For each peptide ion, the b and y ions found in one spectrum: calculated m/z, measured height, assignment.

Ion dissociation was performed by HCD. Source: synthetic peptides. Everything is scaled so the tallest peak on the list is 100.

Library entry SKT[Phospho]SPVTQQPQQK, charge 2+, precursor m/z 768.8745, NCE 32
147.113 -> 10 y1+
216.134 -> 100 b2+
275.171 -> 11 y2+
397.148 -> 7 b3+
484.180 -> 7 b4+
500.283 -> 95 y4+
527.288 -> 13 y9++
628.341 -> 10 y5+
680.302 -> 6 b6+
725.359 -> 8 y12++
756.400 -> 10 y6+
857.448 -> 43 y7+
956.516 -> 8 y8+
1037.466 -> 17 b9+
1053.569 -> 99 y9+
1140.601 -> 52 y10+

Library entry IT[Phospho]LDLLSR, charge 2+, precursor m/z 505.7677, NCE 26
175.119 -> 11 y1+
262.151 -> 17 y2+
295.105 -> 27 b2+
375.235 -> 31 y3+
488.319 -> 31 y4+
523.216 -> 8 b4+
603.346 -> 95 y5+
716.430 -> 100 y6+
897.444 -> 24 y7+

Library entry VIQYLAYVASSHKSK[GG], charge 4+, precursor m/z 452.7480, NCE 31
213.160 -> 24 b2+
261.156 -> 11 y1+
263.140 -> 24 y6+++
307.174 -> 10 y4++
319.842 -> 4 y8+++
341.218 -> 87 b3+
348.188 -> 26 y2+
350.690 -> 17 y5++
394.206 -> 40 y6++
429.725 -> 100 y7++
476.283 -> 37 y3+
479.259 -> 81 y8++
504.282 -> 58 b4+
560.791 -> 53 y9++
596.309 -> 38 y10++
613.342 -> 25 y4+
617.366 -> 14 b5+
652.852 -> 6 y11++
688.403 -> 14 b6+
700.374 -> 25 y5+
734.383 -> 8 y12++
787.406 -> 42 y6+
851.466 -> 5 b7+
858.443 -> 66 y7+
957.511 -> 16 y8+

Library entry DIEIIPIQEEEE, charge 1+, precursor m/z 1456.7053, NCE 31
229.118 -> 20 b2+
277.103 -> 6 y2+
358.161 -> 100 b3+
471.245 -> 61 b4+
584.329 -> 8 b5+
663.247 -> 10 y5+
873.384 -> 80 y7+
986.468 -> 13 y8+

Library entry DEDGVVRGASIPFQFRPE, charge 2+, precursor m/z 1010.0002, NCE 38
148.060 -> 5 y1+
245.077 -> 19 b2+
245.113 -> 54 y2+
360.104 -> 10 b3+
401.214 -> 7 y3+
417.125 -> 27 b4+
516.194 -> 11 b5+
548.283 -> 6 y4+
702.873 -> 4 y12++
752.407 -> 4 y13++
771.363 -> 6 b7+
801.941 -> 2 y14++
823.410 -> 6 y6+
830.452 -> 100 y15++
887.965 -> 25 y16++
899.422 -> 3 b9+
920.462 -> 46 y7+
936.474 -> 2 b17++
952.487 -> 29 y17++
986.454 -> 12 b10+
1033.547 -> 7 y8+
1099.538 -> 23 b11+
1120.579 -> 13 y9+
1191.616 -> 7 y10+
1248.637 -> 30 y11+
1343.659 -> 5 b13+
1471.718 -> 4 b14+

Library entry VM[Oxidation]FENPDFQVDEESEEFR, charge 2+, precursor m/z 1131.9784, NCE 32
175.119 -> 11 y1+
247.111 -> 76 b2+
322.187 -> 22 y2+
394.180 -> 32 b3+
451.230 -> 13 y3+
523.222 -> 22 b4+
580.273 -> 5 y4+
637.265 -> 15 b5+
667.305 -> 27 y5+
734.318 -> 3 b6+
796.347 -> 17 y6+
813.850 -> 14 y13++
870.871 -> 3 y14++
925.390 -> 34 y7+
996.413 -> 5 b8+
1040.417 -> 49 y8+
1139.485 -> 40 y9+
1267.544 -> 28 y10+
1414.612 -> 33 y11+
1529.639 -> 13 y12+
1626.692 -> 100 y13+
1740.735 -> 21 y14+
1869.777 -> 5 y15+

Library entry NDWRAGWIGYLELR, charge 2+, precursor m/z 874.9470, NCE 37
175.119 -> 35 y1+
230.077 -> 6 b2+
288.203 -> 53 y2+
416.156 -> 4 b3+
417.246 -> 2 y3+
528.754 -> 2 b9++
530.330 -> 3 y4+
572.258 -> 6 b4+
643.295 -> 1 b5+
667.372 -> 5 y11++
693.393 -> 3 y5+
700.316 -> 2 b6+
750.414 -> 17 y6+
760.412 -> 100 y12++
863.499 -> 11 y7+
886.395 -> 4 b7+
999.480 -> 2 b8+
1049.578 -> 8 y8+
1056.501 -> 8 b9+
1106.599 -> 18 y9+
1177.636 -> 27 y10+
1219.564 -> 6 b10+
1332.648 -> 2 b11+
1461.691 -> 7 b12+

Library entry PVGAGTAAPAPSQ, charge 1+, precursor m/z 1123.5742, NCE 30
147.076 -> 5 y1+
197.128 -> 4 b2+
234.108 -> 6 y2+
254.150 -> 7 b3+
325.187 -> 14 b4+
331.161 -> 100 y3+
382.208 -> 5 b5+
402.198 -> 9 y4+
483.256 -> 13 b6+
499.251 -> 80 y5+
554.293 -> 22 b7+
570.288 -> 31 y6+
625.330 -> 44 b8+
641.325 -> 2 y7+
722.383 -> 10 b9+
793.420 -> 25 b10+
799.394 -> 4 y9+
890.473 -> 2 b11+
927.453 -> 4 y11+
977.505 -> 5 b12+

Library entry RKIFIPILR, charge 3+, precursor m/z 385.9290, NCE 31
175.119 -> 11 y1+
249.674 -> 26 y4++
273.182 -> 5 b4++
285.203 -> 2 b2+
288.203 -> 11 y2+
329.724 -> 2 b5++
398.287 -> 8 b3+
401.287 -> 16 y3+
498.340 -> 100 y4+
500.339 -> 3 y8++
545.356 -> 20 b4+
611.424 -> 3 y5+
658.440 -> 7 b5+

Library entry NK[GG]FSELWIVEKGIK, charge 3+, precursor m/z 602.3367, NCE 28
147.113 -> 9 y1+
223.160 -> 2 y4++
260.197 -> 1 y2+
317.218 -> 6 y3+
337.216 -> 8 y6++
357.188 -> 26 b2+
393.758 -> 15 y7++
445.313 -> 10 y4+
486.797 -> 14 y8++
504.257 -> 6 b3+
510.251 -> 7 b7++
543.340 -> 6 y9++
566.793 -> 3 b8++
574.356 -> 19 y5+
607.861 -> 3 y10++
651.377 -> 23 y11++
673.424 -> 64 y6+
720.331 -> 14 b5+
724.911 -> 100 y12++
773.407 -> 3 b12++
786.508 -> 48 y7+
829.949 -> 1 b13++
833.415 -> 40 b6+
845.980 -> 18 y13++
972.588 -> 18 y8+
1019.495 -> 24 b7+
1085.672 -> 2 y9+
1132.579 -> 4 b8+
1214.714 -> 1 y10+
1301.746 -> 1 y11+